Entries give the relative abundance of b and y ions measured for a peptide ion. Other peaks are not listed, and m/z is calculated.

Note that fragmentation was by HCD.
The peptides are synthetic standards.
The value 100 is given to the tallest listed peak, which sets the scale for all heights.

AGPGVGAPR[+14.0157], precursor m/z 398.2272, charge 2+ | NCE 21
mz:129.0659 int:1 = b2,
mz:283.1401 int:7 = b4,
mz:286.1874 int:3 = y2,
mz:334.1979 int:100 = y7(2+),
mz:357.2245 int:3 = y3,
mz:362.7086 int:11 = y8(2+),
mz:382.2085 int:14 = b5,
mz:414.2459 int:48 = y4,
mz:439.2299 int:1 = b6,
mz:513.3143 int:7 = y5,
mz:570.3358 int:11 = y6,
mz:667.3886 int:2 = y7

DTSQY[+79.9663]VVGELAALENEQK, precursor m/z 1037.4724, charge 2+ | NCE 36
mz:147.1128 int:6 = y1,
mz:217.0819 int:48 = b2,
mz:275.1714 int:28 = y2,
mz:404.2140 int:19 = y3,
mz:432.1725 int:18 = b4,
mz:518.2569 int:82 = y4,
mz:647.2995 int:63 = y5,
mz:675.2021 int:100 = b5,
mz:760.3835 int:47 = y6,
mz:774.2706 int:25 = b6,
mz:831.4207 int:76 = y7,
mz:902.4578 int:57 = y8,
mz:1015.5419 int:45 = y9,
mz:1144.5845 int:9 = y10,
mz:1201.6060 int:89 = y11,
mz:1300.6743 int:41 = y12,
mz:1399.7427 int:20 = y13

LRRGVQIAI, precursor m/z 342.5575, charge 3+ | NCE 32
mz:132.1019 int:16 = y1,
mz:203.1390 int:3 = y2,
mz:213.6504 int:2 = b3(2+),
mz:242.1611 int:2 = b4(2+),
mz:291.6954 int:10 = b5(2+),
mz:355.7246 int:100 = b6(2+),
mz:412.2667 int:12 = b7(2+),
mz:447.7852 int:5 = b8(2+),
mz:582.3834 int:4 = b5,
mz:710.4420 int:7 = b6,
mz:823.5261 int:1 = b7

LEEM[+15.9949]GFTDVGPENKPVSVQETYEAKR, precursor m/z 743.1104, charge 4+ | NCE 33
mz:175.1190 int:72 = y1,
mz:243.1339 int:85 = b2,
mz:303.2139 int:15 = y2,
mz:333.6821 int:9 = y5(2+),
mz:372.1765 int:36 = b3,
mz:374.2510 int:50 = y3,
mz:384.2060 int:19 = y6(2+),
mz:448.7273 int:8 = y7(2+),
mz:503.2936 int:51 = y4,
mz:512.7565 int:10 = y8(2+),
mz:519.2119 int:15 = b4,
mz:576.2334 int:9 = b5,
mz:605.8068 int:13 = y10(2+),
mz:625.6584 int:7 = y16(3+),
mz:644.6656 int:16 = y17(3+),
mz:655.3409 int:8 = y11(2+),
mz:666.3569 int:85 = y5,
mz:677.6884 int:3 = y18(3+),
mz:703.8674 int:40 = y12(2+),
mz:767.4046 int:100 = y6,
mz:767.9149 int:13 = y13(2+),
mz:824.9363 int:16 = y14(2+),
mz:896.4472 int:91 = y7,
mz:937.9839 int:34 = y16(2+),
mz:966.4947 int:48 = y17(2+),
mz:1016.0289 int:10 = y18(2+),
mz:1024.5059 int:65 = y8,
mz:1073.5424 int:5 = y19(2+),
mz:1095.4663 int:3 = b10,
mz:1124.0662 int:10 = y20(2+),
mz:1210.6062 int:40 = y10,
mz:1226.1112 int:6 = y22(2+),
mz:1309.6747 int:10 = y11,
mz:1406.7274 int:90 = y12,
mz:1534.8224 int:5 = y13

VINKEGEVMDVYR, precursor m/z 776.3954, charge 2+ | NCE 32
mz:175.1190 int:14 = y1,
mz:213.1598 int:26 = b2,
mz:327.2027 int:14 = b3,
mz:338.1823 int:7 = y2,
mz:437.2507 int:35 = y3,
mz:455.2976 int:5 = b4,
mz:552.2776 int:9 = y4,
mz:584.3402 int:17 = b5,
mz:613.2977 int:25 = y10(2+),
mz:641.3617 int:2 = b6,
mz:670.3192 int:34 = y11(2+),
mz:683.3181 int:19 = y5,
mz:726.8612 int:10 = y12(2+),
mz:770.4043 int:3 = b7,
mz:782.3865 int:24 = y6,
mz:869.4727 int:1 = b8,
mz:911.4291 int:11 = y7,
mz:968.4506 int:100 = y8,
mz:1097.4932 int:89 = y9,
mz:1115.5402 int:2 = b10,
mz:1225.5881 int:21 = y10,
mz:1339.6311 int:28 = y11

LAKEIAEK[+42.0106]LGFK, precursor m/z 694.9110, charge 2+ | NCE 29
mz:147.1128 int:8 = y1,
mz:185.1284 int:5 = b2,
mz:294.1812 int:7 = y2,
mz:313.2234 int:9 = b3,
mz:351.2027 int:16 = y3,
mz:442.2660 int:37 = b4,
mz:464.2867 int:9 = y4,
mz:555.3501 int:16 = b5,
mz:602.8505 int:100 = y10(2+),
mz:626.3872 int:6 = b6,
mz:634.3923 int:12 = y5,
mz:638.3690 int:30 = y11(2+),
mz:755.4298 int:3 = b7,
mz:763.4349 int:17 = y6,
mz:834.4720 int:55 = y7,
mz:925.5353 int:6 = b8,
mz:947.5560 int:58 = y8,
mz:1038.6194 int:6 = b9,
mz:1076.5986 int:62 = y9,
mz:1095.6409 int:5 = b10,
mz:1204.6936 int:11 = y10,
mz:1242.7092 int:3 = b11,
mz:1275.7307 int:2 = y11

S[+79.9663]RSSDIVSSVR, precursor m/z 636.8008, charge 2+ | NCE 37
mz:175.1190 int:63 = y1,
mz:274.1874 int:5 = y2,
mz:361.2194 int:11 = y3,
mz:448.2514 int:30 = y4,
mz:547.3198 int:35 = y5,
mz:553.3016 int:93 = y10(2+),
mz:660.4039 int:100 = y6,
mz:726.2818 int:3 = b6,
mz:775.4308 int:20 = y7,
mz:862.4629 int:31 = y8,
mz:949.4949 int:71 = y9

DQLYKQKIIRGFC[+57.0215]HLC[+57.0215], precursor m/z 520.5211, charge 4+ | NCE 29
mz:179.0485 int:76 = y1,
mz:244.0928 int:35 = b2,
mz:292.1326 int:26 = y2,
mz:357.1768 int:6 = b3,
mz:520.6147 int:60 = y12(3+),
mz:531.7522 int:6 = y8(2+),
mz:574.9692 int:40 = y13(3+),
mz:588.2943 int:21 = y9(2+),
mz:596.6506 int:11 = b14(3+),
mz:612.6639 int:100 = y14(3+),
mz:634.3453 int:6 = b15(3+),
mz:652.3417 int:11 = y10(2+),
mz:716.3710 int:13 = y11(2+),
mz:780.4185 int:11 = y12(2+),
mz:825.9429 int:6 = b13(2+),
mz:861.9502 int:2 = y13(2+),
mz:894.4724 int:5 = b14(2+)

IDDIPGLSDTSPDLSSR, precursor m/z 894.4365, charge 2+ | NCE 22
mz:229.1183 int:1 = b2,
mz:344.1452 int:20 = b3,
mz:349.1830 int:2 = y3,
mz:457.2293 int:15 = b4,
mz:462.2671 int:1 = y4,
mz:554.2820 int:1 = b5,
mz:611.3035 int:2 = b6,
mz:666.3255 int:100 = y13(2+),
mz:674.3468 int:5 = y6,
mz:722.8676 int:3 = y14(2+),
mz:724.3876 int:5 = b7,
mz:761.3788 int:2 = y7,
mz:811.4196 int:1 = b8,
mz:862.4265 int:2 = y8,
mz:977.4534 int:3 = y9,
mz:1064.4855 int:9 = y10,
mz:1114.5262 int:1 = b11,
mz:1234.5909 int:2 = y12,
mz:1331.6438 int:30 = y13